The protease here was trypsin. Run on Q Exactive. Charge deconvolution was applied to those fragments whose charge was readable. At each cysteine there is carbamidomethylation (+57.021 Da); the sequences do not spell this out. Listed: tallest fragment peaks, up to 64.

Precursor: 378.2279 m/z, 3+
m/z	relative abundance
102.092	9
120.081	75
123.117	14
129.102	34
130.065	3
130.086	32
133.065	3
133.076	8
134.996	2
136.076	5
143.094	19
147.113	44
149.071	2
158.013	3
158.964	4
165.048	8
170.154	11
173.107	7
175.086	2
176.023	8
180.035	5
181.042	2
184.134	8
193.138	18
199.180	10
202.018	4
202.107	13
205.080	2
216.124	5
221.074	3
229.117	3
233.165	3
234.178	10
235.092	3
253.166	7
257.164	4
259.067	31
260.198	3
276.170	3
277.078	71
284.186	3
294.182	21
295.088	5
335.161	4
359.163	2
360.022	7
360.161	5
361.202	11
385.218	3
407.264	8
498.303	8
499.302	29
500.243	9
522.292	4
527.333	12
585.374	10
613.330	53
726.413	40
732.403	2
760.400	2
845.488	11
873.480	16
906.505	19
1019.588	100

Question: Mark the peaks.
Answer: [(147.11, "y1"), (294.18, "y2"), (407.26, "y3"), (522.29, "y4"), (906.51, "y7"), (1019.59, "y8"), (726.41, "b6"), (129.10, "y1-H2O"), (130.09, "y1-NH3"), (276.17, "y2-H2O"), (199.18, "a2"), (229.12, "int LD"), (385.22, "int RLD"), (498.30, "int LRLD"), (500.24, "int RLDD"), (120.08, "immonium F")]

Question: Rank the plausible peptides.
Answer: LLRLDDLFK (confidence 0.98)

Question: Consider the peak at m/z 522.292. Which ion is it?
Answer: The annotation at m/z 522.292 is y4, which stands for the last 4 residues (DLFK), charge 1+.